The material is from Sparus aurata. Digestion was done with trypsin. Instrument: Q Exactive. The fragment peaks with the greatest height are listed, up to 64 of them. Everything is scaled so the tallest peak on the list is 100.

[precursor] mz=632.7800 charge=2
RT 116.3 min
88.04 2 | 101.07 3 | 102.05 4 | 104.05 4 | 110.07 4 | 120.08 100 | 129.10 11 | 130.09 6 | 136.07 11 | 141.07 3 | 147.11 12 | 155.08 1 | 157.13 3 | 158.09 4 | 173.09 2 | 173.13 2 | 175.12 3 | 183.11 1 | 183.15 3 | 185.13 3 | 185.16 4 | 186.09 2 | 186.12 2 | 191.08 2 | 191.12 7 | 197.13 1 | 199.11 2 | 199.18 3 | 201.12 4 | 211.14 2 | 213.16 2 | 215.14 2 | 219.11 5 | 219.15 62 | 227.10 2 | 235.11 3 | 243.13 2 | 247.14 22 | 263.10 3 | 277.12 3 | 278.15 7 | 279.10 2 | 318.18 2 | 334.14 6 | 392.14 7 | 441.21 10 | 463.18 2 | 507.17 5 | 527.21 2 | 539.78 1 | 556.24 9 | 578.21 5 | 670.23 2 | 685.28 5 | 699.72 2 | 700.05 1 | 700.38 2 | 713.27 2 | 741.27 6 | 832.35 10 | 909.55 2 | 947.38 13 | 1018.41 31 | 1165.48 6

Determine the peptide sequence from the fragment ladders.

Precursor at m/z 632.7800 and 2+, hence neutral mass 1263.545 Da.

From a start of water plus a proton (19.018), the y ions read from the C-terminal end:
y1 147.11: +128.09 = K
y2 278.15: +131.04 = M
y3 441.21: +163.06 = Y
y4 556.24: +115.03 = D
y5 685.28: +129.04 = E
y6 832.35: +147.07 = F
y7 947.38: +115.03 = D
y8 1018.41: +71.03 = A
y9 1165.48: +147.07 = F
The last y ion falls 99.07 short of MH+, which corresponds to V

b ions in order from the N-terminus, measured from a proton (1.007):
b2 247.14: +246.13 = a gap, perhaps F + V
b3 318.18: +71.04 = A

The sequence assigned to this spectrum is VFADFEDYMK, and its computed mass is 1263.548 Da.

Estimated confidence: very high, 99%
Fragment ions: 88.04 is D immonium; 102.05 is E immonium; 104.05 is M immonium; 120.08 is F immonium; 129.10 is y1-H2O; 130.09 is y1-NH3; 136.07 is Y immonium; 147.11 is y1; 191.12 is int. FA-CO; 219.11 is int. FA; 219.15 is a2; 235.11 is int. DF-CO; 247.14 is b2; 263.10 is int. DF; 277.12 is int. FE; 278.15 is y2; 279.10 is int. DY; 318.18 is b3; 334.14 is y5-H2O^2; 392.14 is int. DFE; 441.21 is y3; 463.18 is int. ADFE; 507.17 is int. DFED; 556.24 is y4; 685.28 is y5; 832.35 is y6; 947.38 is y7; 1018.41 is y8; 1165.48 is y9